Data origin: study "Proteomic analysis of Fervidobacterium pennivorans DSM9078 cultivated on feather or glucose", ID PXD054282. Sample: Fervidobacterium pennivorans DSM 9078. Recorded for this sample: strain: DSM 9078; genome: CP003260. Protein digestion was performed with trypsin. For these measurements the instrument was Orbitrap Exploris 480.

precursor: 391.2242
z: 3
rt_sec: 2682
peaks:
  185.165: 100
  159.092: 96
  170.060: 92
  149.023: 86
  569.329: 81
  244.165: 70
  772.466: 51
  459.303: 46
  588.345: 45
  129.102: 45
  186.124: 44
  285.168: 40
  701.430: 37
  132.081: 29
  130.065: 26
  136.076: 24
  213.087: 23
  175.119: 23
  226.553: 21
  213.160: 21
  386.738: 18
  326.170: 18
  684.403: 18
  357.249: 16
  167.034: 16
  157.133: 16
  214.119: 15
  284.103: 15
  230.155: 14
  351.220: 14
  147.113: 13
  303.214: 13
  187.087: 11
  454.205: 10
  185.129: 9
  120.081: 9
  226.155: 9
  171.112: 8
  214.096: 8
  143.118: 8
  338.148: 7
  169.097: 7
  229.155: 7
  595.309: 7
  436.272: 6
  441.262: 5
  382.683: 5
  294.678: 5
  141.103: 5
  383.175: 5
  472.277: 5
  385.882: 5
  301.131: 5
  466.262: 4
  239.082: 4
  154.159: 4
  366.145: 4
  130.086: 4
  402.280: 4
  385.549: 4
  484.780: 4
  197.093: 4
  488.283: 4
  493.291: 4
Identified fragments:
y1 +R 175.119
y2 +K 303.214
y3 +V 402.280
y4 +G 459.303
y4(2+) 230.155
y5 +E 588.345
y5(2+) 294.678
y6 +L 701.430
y6(2+) 351.220
y7 +A 772.466
y7(2+) 386.738
y8(2+) +V 436.272
y9(2+) +N 493.291
b2 +WN 301.131
y6-NH3 684.403
y9-NH3(2+) 484.780
b2-NH3 284.103
b3-NH3 383.175
b4-NH3 454.205
prec-NH3(3+) 385.549
imm. W 159.092
prec-NH3(3+) 13C 385.882
Top hit: WNVALEGVKR
Certainty: 99%
Mods: none | Chemical formula: C53H86N16O14 | Calculated mass: 1170.6509 Da | Error: -0.1 ppm | Matched intensity: 32% | Protein: Cell division protein FtsZ (ftsZ, H9UAH5) | Location: 153-162 | Measured neutral mass: 1170.651 Da